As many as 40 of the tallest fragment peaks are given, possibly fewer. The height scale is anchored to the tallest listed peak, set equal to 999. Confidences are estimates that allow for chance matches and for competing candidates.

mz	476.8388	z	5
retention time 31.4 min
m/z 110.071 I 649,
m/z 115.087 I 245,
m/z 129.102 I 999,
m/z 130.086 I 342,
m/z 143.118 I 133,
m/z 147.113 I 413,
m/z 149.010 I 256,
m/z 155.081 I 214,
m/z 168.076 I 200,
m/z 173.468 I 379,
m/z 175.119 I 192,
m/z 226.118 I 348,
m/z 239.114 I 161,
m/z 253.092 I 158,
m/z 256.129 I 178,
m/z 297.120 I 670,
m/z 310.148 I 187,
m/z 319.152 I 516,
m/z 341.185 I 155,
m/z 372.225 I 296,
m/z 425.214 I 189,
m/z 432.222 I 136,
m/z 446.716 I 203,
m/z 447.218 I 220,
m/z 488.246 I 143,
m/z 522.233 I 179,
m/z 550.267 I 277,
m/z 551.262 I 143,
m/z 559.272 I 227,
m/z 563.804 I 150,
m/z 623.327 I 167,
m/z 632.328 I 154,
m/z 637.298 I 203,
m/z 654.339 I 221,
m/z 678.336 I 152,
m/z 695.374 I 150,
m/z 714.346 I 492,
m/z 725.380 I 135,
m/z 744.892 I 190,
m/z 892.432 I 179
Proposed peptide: THK[+58.0055]PDPGTPQHTSSRPPEPQK (35%)
Precursor neutral mass: 2379.158 Da
Peak assignments: y1 at 147.11; y3 at 372.23; y6 at 695.37; y10 2+ at 563.80; y11 2+ at 632.33; y13 2+ at 744.89; b2 at 239.11; b3 at 425.21; b5 at 637.30; b5 2+ at 319.15; b8 at 892.43; b8 2+ at 446.72; b10 2+ at 559.27; y1-H2O at 129.10; y1-NH3 at 130.09; y6-NH3 at 678.34; y11-H2O 2+ at 623.33; b5-H2O 2+ at 310.15; b10-H2O 2+ at 550.27; internal PG at 155.08; internal PQ at 226.12; internal PGT at 256.13; internal TSSR at 432.22; internal PQHTS at 551.26; immonium H at 110.07; b8 2+ iso1 at 447.22

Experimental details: Sample from Homo sapiens. Experimental condition: material: immortalized podocytes, streptavidin pulldown. The protease here was trypsin. Instrument used: Orbitrap Fusion.